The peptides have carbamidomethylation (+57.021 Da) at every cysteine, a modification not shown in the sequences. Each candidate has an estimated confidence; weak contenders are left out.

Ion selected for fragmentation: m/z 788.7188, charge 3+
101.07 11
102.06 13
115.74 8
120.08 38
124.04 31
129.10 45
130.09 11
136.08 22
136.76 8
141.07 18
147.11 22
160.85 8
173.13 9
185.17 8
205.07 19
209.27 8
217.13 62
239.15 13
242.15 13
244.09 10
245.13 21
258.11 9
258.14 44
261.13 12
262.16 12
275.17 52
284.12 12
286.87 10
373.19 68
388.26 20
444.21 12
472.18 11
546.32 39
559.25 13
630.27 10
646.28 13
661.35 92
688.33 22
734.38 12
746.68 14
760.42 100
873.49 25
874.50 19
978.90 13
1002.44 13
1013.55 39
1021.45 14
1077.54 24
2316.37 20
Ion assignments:
101.07 imm Q
102.06 imm E
120.08 imm F
129.10 y1-H2O
130.09 y1-NH3
147.11 y1
205.07 int. GM(ox)
217.13 int. PF-CO
242.15 int. IQ
244.09 int. DQ
245.13 int. PF
258.11 int. QE
258.14 y2-NH3
261.13 int. M(ox)L
275.17 y2
284.12 b3
373.19 int. PFQ
388.26 y3
444.21 int. QSLD
546.32 y5
559.25 b5
646.28 b6
661.35 y6
688.33 int. PFQSLD
760.42 y7
873.49 y8
1002.44 b9
Top hit: ADPFQSLDQEGVGM(ox)LVDSAIQK
Estimated probability: 99%
Modified residues: oxidation on M14
Formula: C101H162N26O37S
Calculated monoisotopic mass: 2363.1315 Da
Backbone bonds with an ion: 11 of 21
From protein: Pyruvate, phosphate dikinase (ppdK, S6A7V9)
Order not shown by the fragments: A1-P3, F4-Q5, L7-Q9, E10-M14, S18-A19

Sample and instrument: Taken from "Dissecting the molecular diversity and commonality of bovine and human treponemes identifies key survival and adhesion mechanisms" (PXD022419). Protease used: trypsin. Which instrument? Q Exactive.